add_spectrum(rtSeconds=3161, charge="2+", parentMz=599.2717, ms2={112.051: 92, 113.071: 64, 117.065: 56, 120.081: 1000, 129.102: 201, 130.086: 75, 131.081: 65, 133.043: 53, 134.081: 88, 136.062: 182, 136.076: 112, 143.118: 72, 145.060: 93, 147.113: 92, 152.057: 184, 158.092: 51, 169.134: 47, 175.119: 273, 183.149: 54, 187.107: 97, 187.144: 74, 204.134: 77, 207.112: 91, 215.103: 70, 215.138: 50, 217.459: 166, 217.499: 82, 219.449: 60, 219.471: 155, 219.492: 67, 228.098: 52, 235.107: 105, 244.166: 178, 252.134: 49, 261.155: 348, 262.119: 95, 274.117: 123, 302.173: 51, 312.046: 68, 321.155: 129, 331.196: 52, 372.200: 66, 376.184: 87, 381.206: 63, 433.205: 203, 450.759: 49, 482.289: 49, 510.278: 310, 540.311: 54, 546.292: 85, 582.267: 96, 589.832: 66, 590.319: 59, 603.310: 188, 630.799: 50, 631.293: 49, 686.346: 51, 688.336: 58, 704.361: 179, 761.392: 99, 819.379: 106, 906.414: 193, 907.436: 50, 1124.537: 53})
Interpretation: GSFSDTGLGD(+57.02)GK
Match confidence: leaning, 70%
Alternative assignments: none
Peak assignments: 147.113 [y_1], 204.134 [y_2], 376.184 [y_3], 433.205 [y_4], 546.292 [y_5], 603.310 [y_6], 704.361 [y_7], 819.379 [y_8], 906.414 [y_9], 145.060 [b_2], 129.102 [y_1-H2O], 130.086 [y_1-NH3], 187.107 [y_2-NH3], 686.346 [y_7-H2O], 274.117 [b_3-H2O], 117.065 [a_2], 120.081 [immonium F]

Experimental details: Derived from Homo sapiens. Sample conditions: material: CD4+ T helper cells (TH0 culture); treatment: UV crosslinking; extract: oligo-dT RNA interactome capture eluate, RNase treated. Proteins were cut into peptides with trypsin. Note that the data were acquired on Q Exactive HF with HCD fragmentation.